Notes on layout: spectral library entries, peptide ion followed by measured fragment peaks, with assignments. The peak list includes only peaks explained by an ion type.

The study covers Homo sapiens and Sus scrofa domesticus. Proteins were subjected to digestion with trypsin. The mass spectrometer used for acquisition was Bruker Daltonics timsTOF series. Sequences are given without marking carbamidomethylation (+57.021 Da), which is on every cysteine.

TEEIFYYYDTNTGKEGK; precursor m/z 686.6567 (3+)
[
332.142/32.7% [a3]
360.139/81.1% [b3]
417.721/15.8% [y8^2]
424.223/23.4% [IFY internal]
432.174/12.7% [DTNT internal]
473.224/38.2% [b4]
475.230/16.4% [y9^2]
556.762/14.5% [y10^2]
619.347/33.5% [y6]
629.287/12.8% [y11-H2O^2]
638.299/49.6% [y11^2]
719.825/32.0% [y12^2]
720.333/47.0% [y12^2+i]
720.836/50.0% [y12^2+2i]
733.380/27.6% [y7]
783.349/25.8% [b6]
793.368/100.0% [y13^2]
849.904/15.2% [y14^2]
905.926/18.3% [y15-NH3^2]
914.428/41.2% [y15^2]
949.464/59.1% [y9]
1275.599/29.8% [y11]
]
Confidence in the match: very strong, 99%